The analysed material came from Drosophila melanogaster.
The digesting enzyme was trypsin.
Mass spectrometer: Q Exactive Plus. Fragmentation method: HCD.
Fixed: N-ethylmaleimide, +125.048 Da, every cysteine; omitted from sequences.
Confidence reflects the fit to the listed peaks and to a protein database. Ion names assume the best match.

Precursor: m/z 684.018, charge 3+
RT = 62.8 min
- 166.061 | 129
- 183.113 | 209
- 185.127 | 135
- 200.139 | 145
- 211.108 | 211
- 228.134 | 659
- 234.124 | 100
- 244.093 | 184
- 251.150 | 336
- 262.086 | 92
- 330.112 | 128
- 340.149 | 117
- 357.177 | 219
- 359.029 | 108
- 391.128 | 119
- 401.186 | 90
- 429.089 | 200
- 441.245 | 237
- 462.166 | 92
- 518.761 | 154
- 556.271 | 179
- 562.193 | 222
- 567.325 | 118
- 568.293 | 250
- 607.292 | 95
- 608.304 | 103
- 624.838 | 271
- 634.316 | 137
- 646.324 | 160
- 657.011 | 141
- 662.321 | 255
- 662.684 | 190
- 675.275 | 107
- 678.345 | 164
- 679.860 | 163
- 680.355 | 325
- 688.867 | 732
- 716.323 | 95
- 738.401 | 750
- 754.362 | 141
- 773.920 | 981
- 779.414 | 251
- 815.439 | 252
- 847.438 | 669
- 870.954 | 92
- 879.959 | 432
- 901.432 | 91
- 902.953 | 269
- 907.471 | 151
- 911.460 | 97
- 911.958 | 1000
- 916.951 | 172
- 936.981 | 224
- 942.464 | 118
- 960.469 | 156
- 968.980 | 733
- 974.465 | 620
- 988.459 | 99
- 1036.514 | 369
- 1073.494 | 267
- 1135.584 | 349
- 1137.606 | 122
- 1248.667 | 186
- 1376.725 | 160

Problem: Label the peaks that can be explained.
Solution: {"911.958": "y15(2+)", "773.920": "y13(2+)", "738.401": "y12(2+)", "968.980": "y16(2+)", "688.867": "y11(2+)", "847.438": "y14(2+)", "228.134": "b2", "879.959": "y15-64(2+)", "1036.514": "y8", "1135.584": "y9", "680.355": "y11-17(2+)", "624.838": "y10(2+)", "902.953": "y15-18(2+)", "815.439": "y14-64(2+)", "779.414": "y6", "568.293": "y9(2+)", "441.245": "y3", "936.981": "y16-64(2+)", "357.177": "b3", "211.108": "b2-17", "662.684": "precursor-64(3+)", "1248.667": "y10", "244.093": "internal NE", "556.271": "y4", "678.345": "precursor-17(3+)", "679.860": "y11-18(2+)", "646.324": "y16(3+)", "1376.725": "y11", "960.469": "y16-17(2+)", "518.761": "y8(2+)", "907.471": "y7", "200.139": "a2", "185.127": "y1", "391.128": "internal NEM[+15.9949]", "340.149": "b3-17", "608.304": "y15(3+)", "462.166": "internal NEM[+15.9949]A"}

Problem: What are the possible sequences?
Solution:
1. INEM[+15.9949]AVQIVEQSK[+8.0142]DQQR[+10.0083] (firm)